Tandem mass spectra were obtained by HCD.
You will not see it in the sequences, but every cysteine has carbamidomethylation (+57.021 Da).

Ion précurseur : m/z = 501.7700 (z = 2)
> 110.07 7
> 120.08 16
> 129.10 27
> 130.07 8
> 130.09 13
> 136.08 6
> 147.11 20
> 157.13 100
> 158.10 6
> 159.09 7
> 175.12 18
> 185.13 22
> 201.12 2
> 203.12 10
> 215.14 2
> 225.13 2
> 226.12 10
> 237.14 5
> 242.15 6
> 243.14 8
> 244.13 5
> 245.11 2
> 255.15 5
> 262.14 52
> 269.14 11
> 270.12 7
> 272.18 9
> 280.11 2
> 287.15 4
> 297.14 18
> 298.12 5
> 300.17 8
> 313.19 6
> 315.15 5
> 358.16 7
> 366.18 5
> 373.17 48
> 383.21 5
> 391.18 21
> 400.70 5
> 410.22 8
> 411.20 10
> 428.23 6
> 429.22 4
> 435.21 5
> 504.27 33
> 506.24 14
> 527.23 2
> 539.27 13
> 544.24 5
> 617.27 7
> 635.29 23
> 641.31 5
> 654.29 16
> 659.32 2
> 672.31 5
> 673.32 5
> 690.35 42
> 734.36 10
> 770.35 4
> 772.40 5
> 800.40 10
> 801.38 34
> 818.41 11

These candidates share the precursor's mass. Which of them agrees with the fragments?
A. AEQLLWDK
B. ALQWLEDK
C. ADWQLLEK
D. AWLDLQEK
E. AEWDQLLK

B - ALQWLEDK. Matching b and y ions: 2 for A, 8 for B, 1 for C, 1 for D and 1 for E.

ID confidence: 0.99
Peaks accounted for: 129.10 [y1-H2O] | 130.09 [y1-NH3] | 147.11 [y1] | 157.13 [a2] | 159.09 [immonium W] | 185.13 [b2] | 215.14 [int. LE-CO] | 225.13 [int. LE-H2O] | 242.15 [int. LQ] | 243.14 [int. LE] | 244.13 [y2-H2O] | 245.11 [y2-NH3] | 262.14 [y2] | 272.18 [int. WL-CO] | 287.15 [int. QW-CO] | 300.17 [int. WL] | 313.19 [b3] | 315.15 [int. QW] | 358.16 [int. LED] | 373.17 [y3-H2O] | 391.18 [y3] | 400.70 [y6-H2O^2+] | 428.23 [int. LQW] | 504.27 [y4] | 544.24 [int. WLED] | 673.32 [y5-NH3] | 690.35 [y5] | 800.40 [y6-H2O] | 801.38 [y6-NH3] | 818.41 [y6]